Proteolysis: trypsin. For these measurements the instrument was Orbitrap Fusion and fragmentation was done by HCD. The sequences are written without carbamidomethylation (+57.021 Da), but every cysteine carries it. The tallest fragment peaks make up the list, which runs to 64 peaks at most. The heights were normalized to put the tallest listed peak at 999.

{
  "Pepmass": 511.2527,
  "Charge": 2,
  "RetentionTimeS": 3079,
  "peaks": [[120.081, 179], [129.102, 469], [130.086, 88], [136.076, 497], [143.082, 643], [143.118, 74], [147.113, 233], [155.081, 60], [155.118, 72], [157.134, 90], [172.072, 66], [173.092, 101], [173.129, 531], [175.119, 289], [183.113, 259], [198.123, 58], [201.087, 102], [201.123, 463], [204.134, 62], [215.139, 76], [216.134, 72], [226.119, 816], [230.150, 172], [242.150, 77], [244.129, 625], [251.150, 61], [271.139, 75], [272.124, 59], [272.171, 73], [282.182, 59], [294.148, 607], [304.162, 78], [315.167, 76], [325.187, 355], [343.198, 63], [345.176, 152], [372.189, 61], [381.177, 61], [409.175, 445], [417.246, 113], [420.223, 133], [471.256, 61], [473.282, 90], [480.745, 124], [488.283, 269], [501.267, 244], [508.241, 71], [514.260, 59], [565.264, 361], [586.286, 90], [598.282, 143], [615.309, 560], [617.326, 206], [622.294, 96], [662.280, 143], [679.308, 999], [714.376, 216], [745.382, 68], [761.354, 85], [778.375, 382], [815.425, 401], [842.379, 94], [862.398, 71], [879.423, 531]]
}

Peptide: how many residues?
Peptide length = 9 residues.

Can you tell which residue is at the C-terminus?
Lysine, written K.

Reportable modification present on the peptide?
Yes, it has carbamylation on the N-terminus and oxidation on M8.

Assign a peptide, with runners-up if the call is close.
[Carbamyl]-VTVNGVDM[Oxidation]K
Assignment confidence: fairly high

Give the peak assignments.
129.102	y1-H2O+
130.086	y1-NH3+
143.082	b1+
147.113	y1+
172.072	int(NG)
173.129	int(TV-CO)
183.113	int(TV-H2O)
201.123	int(TV)
216.134	a2+
226.119	b2-H2O+
230.150	y2-CH4SO+
244.129	b2+
271.139	int(VNG)
272.124	int(GVD)
294.148	y2+
315.167	int(TVN)
325.187	b3-H2O+
343.198	b3+
345.176	y3-CH4SO+
372.189	int(TVNG)
381.177	y7-NH3++
409.175	y3+
501.267	y5-CH4SO+
508.241	y4+
514.260	b5+
565.264	y5+
615.309	y6-CH4SO+
662.280	y6-NH3+
679.308	y6+
714.376	y7-CH4SO+
761.354	y7-NH3+
778.375	y7+
815.425	y8-CH4SO+
862.398	y8-NH3+
879.423	y8+

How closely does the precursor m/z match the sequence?
The mass error is -0.1 ppm, as the calculated m/z is 511.2528.

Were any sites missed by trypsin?
Missed cleavages: none.

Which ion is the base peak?
The ion observed at m/z 679.308 is y6+. It represents the last 6 residues (NGVDMK), charge 1+.